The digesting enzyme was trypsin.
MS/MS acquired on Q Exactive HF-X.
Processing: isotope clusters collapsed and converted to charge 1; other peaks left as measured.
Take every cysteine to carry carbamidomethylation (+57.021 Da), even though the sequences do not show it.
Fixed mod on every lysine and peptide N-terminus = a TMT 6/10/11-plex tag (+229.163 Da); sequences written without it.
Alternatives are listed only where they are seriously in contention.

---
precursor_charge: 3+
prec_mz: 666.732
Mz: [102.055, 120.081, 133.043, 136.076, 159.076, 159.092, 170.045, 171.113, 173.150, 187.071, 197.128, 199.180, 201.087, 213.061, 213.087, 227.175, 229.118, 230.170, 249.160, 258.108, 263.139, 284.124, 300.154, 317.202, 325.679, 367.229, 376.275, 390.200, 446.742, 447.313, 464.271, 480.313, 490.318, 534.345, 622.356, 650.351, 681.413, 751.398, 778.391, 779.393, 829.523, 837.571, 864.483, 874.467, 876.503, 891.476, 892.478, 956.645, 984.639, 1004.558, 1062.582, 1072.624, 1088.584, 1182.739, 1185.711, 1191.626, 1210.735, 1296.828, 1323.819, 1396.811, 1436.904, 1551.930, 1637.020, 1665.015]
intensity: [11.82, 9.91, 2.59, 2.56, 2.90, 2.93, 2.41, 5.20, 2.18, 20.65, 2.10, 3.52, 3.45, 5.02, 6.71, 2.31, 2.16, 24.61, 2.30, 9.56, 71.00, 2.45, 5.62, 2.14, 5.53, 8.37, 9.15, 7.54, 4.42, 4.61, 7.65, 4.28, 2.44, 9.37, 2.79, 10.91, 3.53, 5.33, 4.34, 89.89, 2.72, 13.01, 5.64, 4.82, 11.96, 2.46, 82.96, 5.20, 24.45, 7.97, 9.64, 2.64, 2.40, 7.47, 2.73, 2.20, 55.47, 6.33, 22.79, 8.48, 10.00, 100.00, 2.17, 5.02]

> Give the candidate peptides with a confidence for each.
HIKFPEILDLAPF - confident

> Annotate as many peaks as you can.
102.055: immonium E
120.081: immonium F
199.180: int. IL-CO
227.175: int. IL
229.118: int. LD
230.170: cleaved tag
263.139: y2
300.154: int. DLA
367.229: b1
480.313: b2
837.571: b3
956.645: a4
984.639: b4
1182.739: a6
1210.735: b6
1323.819: b7
1436.904: b8
1551.930: b9
1637.020: a10
1665.015: b10